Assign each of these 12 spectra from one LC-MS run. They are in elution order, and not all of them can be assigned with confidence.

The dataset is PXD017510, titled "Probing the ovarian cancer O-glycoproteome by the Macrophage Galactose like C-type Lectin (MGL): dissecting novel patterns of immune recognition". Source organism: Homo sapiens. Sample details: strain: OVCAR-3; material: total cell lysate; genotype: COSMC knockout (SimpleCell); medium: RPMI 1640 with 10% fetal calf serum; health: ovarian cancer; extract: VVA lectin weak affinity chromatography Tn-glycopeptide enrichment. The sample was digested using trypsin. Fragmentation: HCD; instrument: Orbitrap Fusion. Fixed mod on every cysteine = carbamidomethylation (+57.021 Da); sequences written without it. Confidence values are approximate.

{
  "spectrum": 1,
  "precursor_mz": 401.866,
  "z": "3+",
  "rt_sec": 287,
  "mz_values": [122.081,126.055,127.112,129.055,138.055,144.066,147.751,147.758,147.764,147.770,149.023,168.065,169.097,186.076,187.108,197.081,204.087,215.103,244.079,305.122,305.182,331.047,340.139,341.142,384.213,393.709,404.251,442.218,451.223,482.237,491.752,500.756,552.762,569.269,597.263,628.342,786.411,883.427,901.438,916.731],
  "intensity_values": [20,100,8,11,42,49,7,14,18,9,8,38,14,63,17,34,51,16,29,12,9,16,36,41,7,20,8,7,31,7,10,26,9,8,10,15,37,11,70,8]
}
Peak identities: 305.182 y3 +TGK, 404.251 y4 +V, 628.342 y6 +SH, 786.411 y8 +GT, 393.709 y8^2, 901.438 y9 +D, 451.223 y9^2, 215.103 b2 +VD, 597.263 b6, 883.427 y9-H2O, 442.218 y9-H2O^2, 187.108 a2, 569.269 a6, 138.055 HexNAc fragment, 144.066 HexNAc fragment, 168.065 HexNAc-2H2O, 186.076 HexNAc-H2O, 204.087 HexNAc, 500.756 Y0^2
Peptide: VDGTSHVTGK and O-linked sugar of composition HexNAc1 (+203.079 Da), position not fixed by the fragments, probable

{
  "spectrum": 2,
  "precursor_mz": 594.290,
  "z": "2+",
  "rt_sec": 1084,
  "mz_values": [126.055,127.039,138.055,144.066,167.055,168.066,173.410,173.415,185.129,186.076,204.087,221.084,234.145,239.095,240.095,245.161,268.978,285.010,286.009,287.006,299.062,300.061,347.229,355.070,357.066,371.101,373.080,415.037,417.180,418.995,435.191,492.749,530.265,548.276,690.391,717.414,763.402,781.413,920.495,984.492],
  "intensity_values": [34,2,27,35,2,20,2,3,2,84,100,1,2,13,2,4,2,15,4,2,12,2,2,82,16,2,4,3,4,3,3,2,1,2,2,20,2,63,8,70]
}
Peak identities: no ion series assigned
Peptide: no confident match

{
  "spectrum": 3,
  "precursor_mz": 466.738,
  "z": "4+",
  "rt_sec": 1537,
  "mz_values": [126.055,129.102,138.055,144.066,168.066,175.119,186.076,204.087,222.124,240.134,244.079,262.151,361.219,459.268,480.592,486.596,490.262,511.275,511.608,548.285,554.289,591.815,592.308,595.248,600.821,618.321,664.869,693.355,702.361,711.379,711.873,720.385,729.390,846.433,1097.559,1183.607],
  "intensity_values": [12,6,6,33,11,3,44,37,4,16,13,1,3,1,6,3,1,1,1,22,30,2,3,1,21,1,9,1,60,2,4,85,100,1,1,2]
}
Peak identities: 175.119 y1 +R, 262.151 y2 +S, 361.219 y3 +V, 490.262 y4 +E, 618.321 y5 +Q, 846.433 y7 +EV, 600.821 y10^2 +PTR, 664.869 y11^2 +K, 1097.559 b9, 1183.607 y10-NH3, 591.815 y10-H2O^2, 592.308 y10-NH3^2, 240.134 b2-H2O, 138.055 HexNAc fragment, 144.066 HexNAc fragment, 168.066 HexNAc-2H2O, 186.076 HexNAc-H2O, 204.087 HexNAc, 486.596 Y0^3, 554.289 Y1^3, 729.390 Y0^2, 711.379 PTREVQ internal
Peptide: EKPTREVQEVSR with O-linked sugar of composition HexNAc2 (+406.159 Da); the site is not settled, probable

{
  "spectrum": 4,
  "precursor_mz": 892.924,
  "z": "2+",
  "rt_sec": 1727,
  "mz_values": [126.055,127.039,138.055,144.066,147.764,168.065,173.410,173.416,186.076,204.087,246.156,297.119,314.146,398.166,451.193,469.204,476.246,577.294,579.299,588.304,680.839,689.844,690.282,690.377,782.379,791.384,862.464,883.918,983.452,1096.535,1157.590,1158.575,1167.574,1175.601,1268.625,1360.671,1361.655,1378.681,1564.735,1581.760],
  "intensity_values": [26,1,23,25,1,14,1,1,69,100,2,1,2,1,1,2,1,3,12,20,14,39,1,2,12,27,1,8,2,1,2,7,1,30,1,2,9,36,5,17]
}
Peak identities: 246.156 y2 +AR, 476.246 y4 +TE, 577.294 y5 +T, 690.377 y6 +L, 862.464 y8 +TA, 314.146 b3 +QGQ, 297.119 b3-NH3, 398.166 b4-NH3, 469.204 b5-NH3, 138.055 HexNAc fragment, 144.066 HexNAc fragment, 168.065 HexNAc-2H2O, 186.076 HexNAc-H2O, 204.087 HexNAc, 588.304 Y0^2, 689.844 Y1^2, 1175.601 Y0, 1378.681 Y1
Peptide: QGQTALTTEAR, carrying O-linked sugar of composition HexNAc3 (+609.238 Da) at an undetermined site, probable

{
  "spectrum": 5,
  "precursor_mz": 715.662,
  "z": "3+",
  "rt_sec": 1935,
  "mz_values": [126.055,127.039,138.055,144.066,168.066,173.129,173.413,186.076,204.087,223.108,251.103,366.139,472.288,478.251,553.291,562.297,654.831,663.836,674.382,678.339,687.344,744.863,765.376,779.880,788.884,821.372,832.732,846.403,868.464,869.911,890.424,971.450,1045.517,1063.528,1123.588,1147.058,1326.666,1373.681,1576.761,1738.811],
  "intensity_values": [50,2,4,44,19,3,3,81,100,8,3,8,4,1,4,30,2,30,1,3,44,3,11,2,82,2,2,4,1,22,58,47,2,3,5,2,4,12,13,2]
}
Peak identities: 472.288 y4, 674.382 y6 +TT, 868.464 y8 +GH, 478.251 y9^2 +S, 1123.588 y11 +PA, 562.297 y11^2, 251.103 b2 +SY, 553.291 y11-H2O^2, 223.108 a2, 138.055 HexNAc fragment, 144.066 HexNAc fragment, 168.066 HexNAc-2H2O, 186.076 HexNAc-H2O, 204.087 HexNAc, 366.139 HexHexNAc, 687.344 Y0^2, 788.884 Y1^2, 1373.681 Y0, 1576.761 Y1
Peptide: SYPASGHTTPLSR + O-linked sugar of composition HexNAc3Hex1 (+771.291 Da) (site open), probable

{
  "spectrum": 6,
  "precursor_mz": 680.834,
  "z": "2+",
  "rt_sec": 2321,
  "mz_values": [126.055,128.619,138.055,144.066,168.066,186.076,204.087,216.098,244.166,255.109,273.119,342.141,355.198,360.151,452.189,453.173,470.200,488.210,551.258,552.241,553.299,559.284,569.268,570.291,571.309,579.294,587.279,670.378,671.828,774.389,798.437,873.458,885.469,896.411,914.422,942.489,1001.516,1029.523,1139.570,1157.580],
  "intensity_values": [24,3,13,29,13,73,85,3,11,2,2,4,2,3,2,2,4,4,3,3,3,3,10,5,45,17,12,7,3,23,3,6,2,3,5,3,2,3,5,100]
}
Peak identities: 244.166 y2 +PK, 571.309 y5 +PTE, 670.378 y6 +V, 798.437 y7 +Q, 885.469 y8 +S, 942.489 y9 +G, 1029.523 y10 +S, 216.098 b3 +AGS, 273.119 b4 +G, 360.151 b5 +S, 488.210 b6 +Q, 587.279 b7 +V, 914.422 b10 +PTE, 355.198 y3-H2O, 553.299 y5-H2O, 255.109 b4-H2O, 342.141 b5-H2O, 470.200 b6-H2O, 569.268 b7-H2O, 896.411 b10-H2O, 559.284 a7, 138.055 HexNAc fragment, 144.066 HexNAc fragment, 168.066 HexNAc-2H2O, 186.076 HexNAc-H2O, 204.087 HexNAc, 579.294 Y0^2, 1157.580 Y0
Peptide: AGSGSQVPTEPK + O-linked sugar of composition HexNAc1 (+203.079 Da) (site open), probable

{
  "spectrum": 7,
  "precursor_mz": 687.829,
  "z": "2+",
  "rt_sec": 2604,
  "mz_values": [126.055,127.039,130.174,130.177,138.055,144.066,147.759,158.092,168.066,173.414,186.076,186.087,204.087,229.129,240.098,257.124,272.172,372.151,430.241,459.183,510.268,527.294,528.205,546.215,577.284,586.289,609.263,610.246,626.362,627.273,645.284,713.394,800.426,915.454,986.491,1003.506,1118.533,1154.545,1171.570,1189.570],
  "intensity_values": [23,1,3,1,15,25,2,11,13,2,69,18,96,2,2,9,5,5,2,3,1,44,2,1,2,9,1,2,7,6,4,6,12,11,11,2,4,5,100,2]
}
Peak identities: 272.172 y2 +PR, 430.241 y4 +SA, 527.294 y5 +P, 626.362 y6 +V, 713.394 y7 +S, 800.426 y8 +S, 915.454 y9 +D, 986.491 y10 +A, 186.087 b2 +NA, 257.124 b3 +A, 372.151 b4 +D, 459.183 b5 +S, 546.215 b6 +S, 645.284 b7 +V, 510.268 y5-NH3, 240.098 b3-NH3, 528.205 b6-H2O, 627.273 b7-H2O, 158.092 a2, 229.129 a3, 138.055 HexNAc fragment, 144.066 HexNAc fragment, 168.066 HexNAc-2H2O, 186.076 HexNAc-H2O, 204.087 HexNAc, 586.289 Y0^2, 1171.570 Y0
Peptide: NAADSSVPSAPR plus O-linked sugar of composition HexNAc1 (+203.079 Da), site not determined, probable

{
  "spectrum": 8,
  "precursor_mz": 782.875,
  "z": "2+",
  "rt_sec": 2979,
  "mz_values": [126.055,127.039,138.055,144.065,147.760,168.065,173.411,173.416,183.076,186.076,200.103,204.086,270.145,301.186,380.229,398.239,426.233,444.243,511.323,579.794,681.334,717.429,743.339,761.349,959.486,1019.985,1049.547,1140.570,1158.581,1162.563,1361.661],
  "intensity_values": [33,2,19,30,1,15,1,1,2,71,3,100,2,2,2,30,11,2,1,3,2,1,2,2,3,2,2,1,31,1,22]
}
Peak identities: 301.186 y3 +PGK, 398.239 y4 +P, 511.323 y5 +L, 959.486 y9, 200.103 b2 +AQ, 761.349 b7, 380.229 y4-H2O, 183.076 b2-NH3, 743.339 b7-H2O, 138.055 HexNAc fragment, 144.065 HexNAc fragment, 168.065 HexNAc-2H2O, 186.076 HexNAc-H2O, 204.086 HexNAc, 579.794 Y0^2, 681.334 Y1^2, 1158.581 Y0, 1361.661 Y1
Peptide: AQSMETLPPGK and O-linked sugar of composition HexNAc2 (+406.159 Da), position not fixed by the fragments, probable

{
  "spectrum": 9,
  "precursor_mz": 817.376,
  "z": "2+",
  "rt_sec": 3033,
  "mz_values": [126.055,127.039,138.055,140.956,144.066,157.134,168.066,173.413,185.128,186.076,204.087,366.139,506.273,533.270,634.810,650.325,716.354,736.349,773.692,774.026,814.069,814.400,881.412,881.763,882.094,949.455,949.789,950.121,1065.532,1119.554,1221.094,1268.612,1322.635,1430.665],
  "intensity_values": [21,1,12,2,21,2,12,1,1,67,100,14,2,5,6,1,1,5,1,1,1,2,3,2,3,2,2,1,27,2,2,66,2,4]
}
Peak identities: no ion series assigned
Peptide: not identified

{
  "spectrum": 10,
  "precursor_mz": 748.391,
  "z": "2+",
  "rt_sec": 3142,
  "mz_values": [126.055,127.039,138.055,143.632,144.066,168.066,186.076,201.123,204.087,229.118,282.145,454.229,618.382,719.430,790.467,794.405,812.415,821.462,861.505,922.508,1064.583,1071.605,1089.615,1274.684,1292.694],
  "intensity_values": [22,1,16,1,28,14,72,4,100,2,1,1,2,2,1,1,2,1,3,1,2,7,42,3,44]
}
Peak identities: 618.382 y6, 719.430 y7 +T, 790.467 y8 +A, 861.505 y9 +A, 229.118 b2 +EV, 282.145 b3-H2O, 454.229 b5-H2O, 812.415 b9-H2O, 201.123 a2, 138.055 HexNAc fragment, 144.066 HexNAc fragment, 168.066 HexNAc-2H2O, 186.076 HexNAc-H2O, 204.087 HexNAc, 1089.615 Y0, 1292.694 Y1
Peptide: EVAATGTSILK plus O-linked sugar of composition HexNAc2 (+406.159 Da), site not determined, probable

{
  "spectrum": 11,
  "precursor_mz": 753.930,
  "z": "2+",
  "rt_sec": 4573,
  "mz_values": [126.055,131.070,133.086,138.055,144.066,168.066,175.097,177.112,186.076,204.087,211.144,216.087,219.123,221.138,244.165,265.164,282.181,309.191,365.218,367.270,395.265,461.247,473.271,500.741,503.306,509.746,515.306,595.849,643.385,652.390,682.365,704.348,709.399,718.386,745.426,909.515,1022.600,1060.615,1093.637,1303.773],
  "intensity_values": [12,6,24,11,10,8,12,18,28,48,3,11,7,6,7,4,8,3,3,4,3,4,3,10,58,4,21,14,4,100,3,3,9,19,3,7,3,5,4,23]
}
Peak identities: 244.165 y2 +PK, 473.271 y4 +TQ, 709.399 y6 +HV, 909.515 y8 +TV, 1022.600 y9 +L, 1093.637 y10 +A, 595.849 y11^2 +P, 211.144 b2 +LP, 282.181 b3 +A, 395.265 b4 +L, 1060.615 b10, 367.270 a4, 138.055 HexNAc fragment, 144.066 HexNAc fragment, 168.066 HexNAc-2H2O, 186.076 HexNAc-H2O, 204.087 HexNAc, 652.390 Y0^2, 1303.773 Y0
Peptide: LPALTVHVTQPK with O-linked sugar of composition HexNAc1 (+203.079 Da); the site is not settled, probable

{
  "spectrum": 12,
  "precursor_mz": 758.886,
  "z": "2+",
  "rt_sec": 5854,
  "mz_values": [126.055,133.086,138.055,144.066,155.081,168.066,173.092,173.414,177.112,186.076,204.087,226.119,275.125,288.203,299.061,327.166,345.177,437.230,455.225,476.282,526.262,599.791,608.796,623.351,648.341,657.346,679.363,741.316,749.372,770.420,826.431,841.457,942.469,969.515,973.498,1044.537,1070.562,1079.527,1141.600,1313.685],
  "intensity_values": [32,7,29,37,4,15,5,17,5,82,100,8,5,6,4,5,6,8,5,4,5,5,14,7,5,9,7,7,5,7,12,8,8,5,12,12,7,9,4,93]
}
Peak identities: 476.282 y4, 623.351 y5 +F, 770.420 y6 +F, 841.457 y7 +A, 969.515 y8 +Q, 1070.562 y9 +T, 1141.600 y10 +A, 173.092 b2 +AT, 345.177 b4 +AT, 155.081 b2-H2O, 226.119 b3-H2O, 327.166 b4-H2O, 455.225 b5-H2O, 526.262 b6-H2O, 138.055 HexNAc fragment, 144.066 HexNAc fragment, 168.066 HexNAc-2H2O, 186.076 HexNAc-H2O, 204.087 HexNAc, 657.346 Y0^2, 1313.685 Y0
Peptide: ATATQAFFSITR with O-linked sugar of composition HexNAc1 (+203.079 Da) (unlocalised), probable